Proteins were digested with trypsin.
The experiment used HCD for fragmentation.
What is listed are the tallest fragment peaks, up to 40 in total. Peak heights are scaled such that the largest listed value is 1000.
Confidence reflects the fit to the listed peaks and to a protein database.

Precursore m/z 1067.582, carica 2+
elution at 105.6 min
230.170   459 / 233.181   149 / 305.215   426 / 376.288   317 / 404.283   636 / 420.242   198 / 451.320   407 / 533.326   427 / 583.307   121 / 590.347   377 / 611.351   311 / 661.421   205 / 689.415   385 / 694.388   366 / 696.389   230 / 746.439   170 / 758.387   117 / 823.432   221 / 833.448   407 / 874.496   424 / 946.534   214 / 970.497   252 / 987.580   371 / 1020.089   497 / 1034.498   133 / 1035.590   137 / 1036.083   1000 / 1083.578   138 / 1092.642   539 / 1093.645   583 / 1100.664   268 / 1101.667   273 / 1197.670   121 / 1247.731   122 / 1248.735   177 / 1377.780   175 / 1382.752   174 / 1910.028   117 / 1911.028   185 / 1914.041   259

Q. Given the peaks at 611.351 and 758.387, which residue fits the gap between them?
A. A residue mass of 147.035, that of methionine (M) with oxidation, matches the observed gap of 147.036.

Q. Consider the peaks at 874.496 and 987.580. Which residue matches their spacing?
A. That is a gap of 113.084, so it matches leucine or isoleucine (L/I) (residue mass 113.084).

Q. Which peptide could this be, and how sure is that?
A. (tmtpro)-VEGVGQLLFEM(ox)C(cam)K(tmtpro) (very strong)

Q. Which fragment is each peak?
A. 404.28 -> b1, 533.33 -> b2, 305.22 -> cleaved tag, 874.50 -> b6, 451.32 -> y1, 689.42 -> b4, 590.35 -> b3, 987.58 -> b7, 694.39 -> y3-CH4SO, 376.29 -> a1, 611.35 -> y2, 1101.67 -> b8 M+1, 1100.66 -> b8, 970.50 -> y5-CH4SO, 823.43 -> y4-CH4SO, 661.42 -> a4, 1248.74 -> b9 M+1, 746.44 -> b5, 1083.58 -> y6-CH4SO, 1034.50 -> y5, 1247.73 -> b9, 758.39 -> y3

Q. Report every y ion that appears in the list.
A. y1, y2, y3 and y5.

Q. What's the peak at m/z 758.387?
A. m/z 758.387 = y3; the last 3 residues (MCK), charge 1+.